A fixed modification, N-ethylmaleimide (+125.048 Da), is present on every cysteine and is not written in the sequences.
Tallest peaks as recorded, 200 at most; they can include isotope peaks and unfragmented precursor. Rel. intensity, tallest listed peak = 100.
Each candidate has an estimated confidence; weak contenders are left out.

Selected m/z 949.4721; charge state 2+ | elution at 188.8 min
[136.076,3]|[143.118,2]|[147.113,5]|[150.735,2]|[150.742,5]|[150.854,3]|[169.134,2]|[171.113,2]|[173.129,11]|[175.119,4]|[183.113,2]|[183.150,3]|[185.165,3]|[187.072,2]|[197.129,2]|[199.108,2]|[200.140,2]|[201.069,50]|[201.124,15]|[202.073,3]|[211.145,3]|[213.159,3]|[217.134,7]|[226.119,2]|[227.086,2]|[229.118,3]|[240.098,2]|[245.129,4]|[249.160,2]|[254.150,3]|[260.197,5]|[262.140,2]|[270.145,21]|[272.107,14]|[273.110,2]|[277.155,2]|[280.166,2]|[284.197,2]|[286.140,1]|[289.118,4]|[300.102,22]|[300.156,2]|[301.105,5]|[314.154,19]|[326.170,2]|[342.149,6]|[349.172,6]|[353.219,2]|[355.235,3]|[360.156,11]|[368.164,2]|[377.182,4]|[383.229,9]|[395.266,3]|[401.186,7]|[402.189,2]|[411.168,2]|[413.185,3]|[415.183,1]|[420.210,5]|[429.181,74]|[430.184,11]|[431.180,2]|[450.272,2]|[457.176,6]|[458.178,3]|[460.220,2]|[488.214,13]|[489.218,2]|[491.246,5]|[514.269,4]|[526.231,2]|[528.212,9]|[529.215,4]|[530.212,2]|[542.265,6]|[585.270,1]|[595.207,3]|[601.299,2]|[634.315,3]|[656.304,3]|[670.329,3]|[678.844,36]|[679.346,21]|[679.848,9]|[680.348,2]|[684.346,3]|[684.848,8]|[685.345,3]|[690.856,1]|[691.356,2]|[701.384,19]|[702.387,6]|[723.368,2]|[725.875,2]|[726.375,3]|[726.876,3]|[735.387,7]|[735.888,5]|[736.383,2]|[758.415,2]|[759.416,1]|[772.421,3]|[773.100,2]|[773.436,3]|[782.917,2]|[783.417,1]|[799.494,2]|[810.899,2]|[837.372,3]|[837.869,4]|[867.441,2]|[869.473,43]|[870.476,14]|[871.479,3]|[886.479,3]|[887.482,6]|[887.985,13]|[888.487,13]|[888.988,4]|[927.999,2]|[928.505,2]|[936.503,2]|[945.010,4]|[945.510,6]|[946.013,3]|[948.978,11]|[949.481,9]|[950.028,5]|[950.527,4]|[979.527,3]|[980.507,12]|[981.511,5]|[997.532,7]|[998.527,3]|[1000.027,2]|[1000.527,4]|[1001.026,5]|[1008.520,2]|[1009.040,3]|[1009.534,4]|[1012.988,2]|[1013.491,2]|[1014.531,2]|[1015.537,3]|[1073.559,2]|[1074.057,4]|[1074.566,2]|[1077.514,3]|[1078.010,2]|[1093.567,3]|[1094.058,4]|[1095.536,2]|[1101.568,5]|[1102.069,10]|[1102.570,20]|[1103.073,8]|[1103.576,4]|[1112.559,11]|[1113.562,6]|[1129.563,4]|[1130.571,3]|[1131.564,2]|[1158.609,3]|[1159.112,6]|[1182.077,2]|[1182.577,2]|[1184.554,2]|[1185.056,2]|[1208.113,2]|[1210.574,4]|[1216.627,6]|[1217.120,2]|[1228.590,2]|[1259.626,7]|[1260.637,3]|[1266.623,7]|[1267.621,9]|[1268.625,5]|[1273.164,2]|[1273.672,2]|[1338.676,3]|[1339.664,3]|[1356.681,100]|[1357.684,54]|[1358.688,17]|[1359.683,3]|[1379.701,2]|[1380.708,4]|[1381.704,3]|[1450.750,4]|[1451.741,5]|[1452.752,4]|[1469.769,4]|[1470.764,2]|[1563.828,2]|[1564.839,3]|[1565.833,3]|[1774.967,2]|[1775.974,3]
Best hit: SLCIPFDQPAPIAASDK (very high, 99%)
Modified residues: only the fixed ones | Error: +0.3 ppm | Matched intensity: 53% | Bonds covered: 14 of 16 | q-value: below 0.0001
Annotated peaks:
1356.681	y13
429.181	b3
1357.684	y13+i
869.473	y9
678.844	y13(2+)
679.346	y13(2+)+i
314.154	int LC-28
701.384	y7
1358.688	y13+2i
201.124	b2
870.476	y9+i
488.214	int PFDQ
980.507	y10-17
1112.559	y11
360.156	int PFD
430.184	b3+i
173.129	a2
679.848	y13(2+)+2i
401.186	a3
997.532	y10
217.134	int PF-28
735.387	y14(2+)
1259.626	y12
702.387	y7+i
342.149	int LC
349.172	y3
1113.562	y11+i
542.265	b4
491.246	y5
147.113	y1
981.511	y10-17+i
735.888	y14(2+)+i
420.210	y4
245.129	int PF
514.269	a4
1469.769	y14
726.876	y14-17(2+)
656.304	int PFDQPA
1339.664	y13-17
998.527	y10+i
726.375	y14-18(2+)
871.479	y9+2i
1359.683	y13+3i
772.421	y8
1338.676	y13-18
183.150	int IP-28
211.145	int IP
1260.637	y12+i
979.527	y10-18
670.329	y13-17(2+)
489.218	int PFDQ+i
411.168	b3-18
353.219	int APIA
183.113	b2-18
262.140	y2
1095.536	y11-17
680.348	y13(2+)+3i
1470.764	y14+i
402.189	a3+i
226.119	int QP
736.383	y14(2+)+2i
450.272	int PAPIA
585.270	int PFDQP
Probably co-isolated: ACLDLGEQNPILAIHDQGAGGNGNVLK, 3+, precursor 948.14. Ions: y2 260.197, b2 300.102, b3 413.185, b4 528.212, y8 758.415, y10 886.479, y11 1014.531, y12 1129.563, y13 1266.623, y14 1379.701, y15 1450.750, y16 1563.828

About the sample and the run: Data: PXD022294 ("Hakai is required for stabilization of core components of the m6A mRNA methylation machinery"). Sampled organism(s): Drosophila melanogaster. The sample: strain: S2R+; material: cells; genotype: control knockdown (lacZ dsRNA). Digestion was done with trypsin. Fragmentation: HCD; instrument: Q Exactive Plus.